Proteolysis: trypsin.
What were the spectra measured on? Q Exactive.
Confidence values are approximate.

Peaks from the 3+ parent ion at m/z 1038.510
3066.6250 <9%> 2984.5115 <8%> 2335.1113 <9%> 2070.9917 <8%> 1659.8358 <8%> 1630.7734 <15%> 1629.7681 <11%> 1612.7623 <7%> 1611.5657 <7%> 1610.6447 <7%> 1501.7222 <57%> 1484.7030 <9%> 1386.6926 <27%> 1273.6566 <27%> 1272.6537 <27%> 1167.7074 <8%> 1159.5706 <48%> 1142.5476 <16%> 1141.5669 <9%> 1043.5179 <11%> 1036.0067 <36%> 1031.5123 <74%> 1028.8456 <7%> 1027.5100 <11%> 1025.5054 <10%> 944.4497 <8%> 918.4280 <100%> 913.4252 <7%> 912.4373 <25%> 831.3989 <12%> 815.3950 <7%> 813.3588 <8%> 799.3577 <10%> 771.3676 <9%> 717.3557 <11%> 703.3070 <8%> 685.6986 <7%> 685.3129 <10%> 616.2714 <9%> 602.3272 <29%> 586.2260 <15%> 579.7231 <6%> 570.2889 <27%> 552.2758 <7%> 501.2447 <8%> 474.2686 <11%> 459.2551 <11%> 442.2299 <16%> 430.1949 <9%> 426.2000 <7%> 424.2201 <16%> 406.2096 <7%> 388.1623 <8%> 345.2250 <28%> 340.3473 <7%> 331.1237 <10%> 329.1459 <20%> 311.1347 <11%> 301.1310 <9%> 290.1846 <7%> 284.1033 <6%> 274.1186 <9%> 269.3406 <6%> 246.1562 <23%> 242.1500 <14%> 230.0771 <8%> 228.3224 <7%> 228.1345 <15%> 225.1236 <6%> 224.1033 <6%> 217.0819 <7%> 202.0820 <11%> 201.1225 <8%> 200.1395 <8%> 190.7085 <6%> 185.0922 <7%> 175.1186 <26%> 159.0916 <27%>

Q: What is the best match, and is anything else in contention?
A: ISWNSEVQVPSGSLQN[+0.9840]NIQLSNDQEVAR
Est. probability: 90%
Alternative assignments: ISWNSEVQVPSGSLQNN[+0.9840]IQLSNDQEVAR [5%]
These differ only in where the modification sits.

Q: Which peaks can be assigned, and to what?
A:
175.1186 y_1
246.1562 y_2
345.2250 y_3
474.2686 y_4
602.3272 y_5
717.3557 y_6
831.3989 y_7
918.4280 y_8
1031.5123 y_9
1159.5706 y_10
1272.6537 y_11
1386.6926 y_12
1501.7222 y_13
1629.7681 y_14
815.3950 y_14 2+
2070.9917 y_19
1036.0067 y_19 2+
201.1225 b_2
501.2447 b_4
944.4497 b_8
1043.5179 b_9
1141.5669 y_10-H2O
1142.5476 y_10-NH3
1484.7030 y_13-NH3
1612.7623 y_14-NH3
799.3577 b_7-NH3
1025.5054 b_9-H2O
185.0922 int PS
200.1395 int VQ-CO
202.0820 int NS
217.0819 int SE
228.1345 int VQ
230.0771 int N[+0.9840]N
242.1500 int LQ
274.1186 int SW
301.1310 int WN
329.1459 int PSGS
331.1237 int NSE
388.1623 int SWN
430.1949 int NSEV
442.2299 int PSGSL
570.2889 int PSGSLQ
159.0916 immonium W
1273.6566 y_11 M+1
1630.7734 y_14 M+1

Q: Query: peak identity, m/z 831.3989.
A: m/z 831.3989 represents y_7, namely the last 7 residues (NDQEVAR), charge 1+.

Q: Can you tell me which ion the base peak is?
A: The peak at m/z 918.4280 belongs to y_8, i.e. the last 8 residues (SNDQEVAR), charge 1+.